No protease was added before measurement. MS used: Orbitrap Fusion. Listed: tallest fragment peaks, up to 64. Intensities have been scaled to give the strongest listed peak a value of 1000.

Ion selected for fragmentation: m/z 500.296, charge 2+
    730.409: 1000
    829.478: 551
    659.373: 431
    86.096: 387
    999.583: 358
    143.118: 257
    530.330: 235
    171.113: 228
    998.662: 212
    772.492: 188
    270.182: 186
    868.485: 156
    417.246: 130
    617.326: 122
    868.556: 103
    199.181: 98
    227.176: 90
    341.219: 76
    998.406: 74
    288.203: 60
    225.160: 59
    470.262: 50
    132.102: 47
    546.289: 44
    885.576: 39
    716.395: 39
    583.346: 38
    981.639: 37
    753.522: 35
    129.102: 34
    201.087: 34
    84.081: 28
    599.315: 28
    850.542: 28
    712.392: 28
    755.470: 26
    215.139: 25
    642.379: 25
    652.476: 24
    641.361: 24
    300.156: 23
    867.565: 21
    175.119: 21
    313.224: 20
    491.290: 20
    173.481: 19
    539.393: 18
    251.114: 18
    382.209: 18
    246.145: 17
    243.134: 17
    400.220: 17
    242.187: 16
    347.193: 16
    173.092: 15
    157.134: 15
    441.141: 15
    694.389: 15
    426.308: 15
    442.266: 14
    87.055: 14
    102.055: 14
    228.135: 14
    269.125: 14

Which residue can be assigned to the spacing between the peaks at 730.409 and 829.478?
Delta = 99.069; match: valine (V) (residue mass 99.068).

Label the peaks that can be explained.
ion	m/z
y6	730.409
y7	829.478
y5	659.373
imm. L/I	86.096
prec	999.583
a2	143.118
y4	530.330
b2	171.113
b3	270.182
b8	868.485
y3	417.246
b4	341.219
y2	288.203
b5	470.262
y1	132.102
b6	583.346
internal AE	201.087
b7	712.392
internal EI-CO	215.139
y5-H2O	641.361
internal VAE	300.156
a4	313.224
prec-H2O++	491.290
internal EI	243.134
y3-NH3	400.220
a3	242.187
internal AE-CO	173.092
a5	442.266
imm. E	102.055

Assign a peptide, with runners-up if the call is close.
1) GLVAEIERL	0.99
Probable co-eluting peptide: ILLKALTNL/2 at m/z 499.84, with b2 227.176, y2 246.145, y3 347.193, b5 539.393, b6 652.476, b7 753.522, y7 772.492, b8 867.565, y8 885.576